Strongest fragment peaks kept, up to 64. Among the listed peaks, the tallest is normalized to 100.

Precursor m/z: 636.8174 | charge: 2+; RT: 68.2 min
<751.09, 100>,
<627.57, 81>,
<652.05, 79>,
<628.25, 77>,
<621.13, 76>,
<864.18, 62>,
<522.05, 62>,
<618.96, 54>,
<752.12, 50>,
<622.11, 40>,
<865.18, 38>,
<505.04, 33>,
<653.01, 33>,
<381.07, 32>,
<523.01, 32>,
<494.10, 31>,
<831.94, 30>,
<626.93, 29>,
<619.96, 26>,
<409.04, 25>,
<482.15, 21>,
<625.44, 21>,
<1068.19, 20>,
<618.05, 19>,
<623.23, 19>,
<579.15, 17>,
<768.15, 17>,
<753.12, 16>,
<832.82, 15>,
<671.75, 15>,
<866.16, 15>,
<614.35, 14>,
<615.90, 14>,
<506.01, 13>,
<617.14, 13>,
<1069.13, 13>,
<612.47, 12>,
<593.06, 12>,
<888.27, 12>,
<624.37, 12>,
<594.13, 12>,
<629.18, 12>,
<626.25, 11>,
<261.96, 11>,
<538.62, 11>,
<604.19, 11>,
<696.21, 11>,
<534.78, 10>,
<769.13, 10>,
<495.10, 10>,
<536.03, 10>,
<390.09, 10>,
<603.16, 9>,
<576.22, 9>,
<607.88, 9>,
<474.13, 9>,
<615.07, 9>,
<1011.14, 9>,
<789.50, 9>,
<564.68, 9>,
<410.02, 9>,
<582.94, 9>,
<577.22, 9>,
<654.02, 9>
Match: GFGFIVFDNEK
Certainty: high, 99%
Close rivals: none
Modified residues: none
Calculated monoisotopic mass: 1271.6186 Da
Bonds covered: 7 of 10
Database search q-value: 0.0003
Precursor neutral mass: 1271.620 Da
What each peak is: b3 at 261.96 | y3 at 390.09 | b4 at 409.04 | b4 13C at 410.02 | y4 at 505.04 | y4 13C at 506.01 | b5 at 522.05 | y9++ at 534.78 | b6-H2O at 603.16 | b6 at 621.13 | b6 13C at 622.11 | precursor-H2O++ at 627.57 | y5 at 652.05 | y5 13C at 653.01 | y6 at 751.09 | y6 13C at 752.12 | b7 at 768.15 | b7 13C at 769.13 | y7 at 864.18 | y7 13C at 865.18 | y9 at 1068.19 | y9 13C at 1069.13

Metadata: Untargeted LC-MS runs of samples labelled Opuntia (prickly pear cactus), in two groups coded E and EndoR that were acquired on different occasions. Proteolytic enzyme: trypsin. Fragmentation type: CID. Fragment tolerance: 0.5 m/z.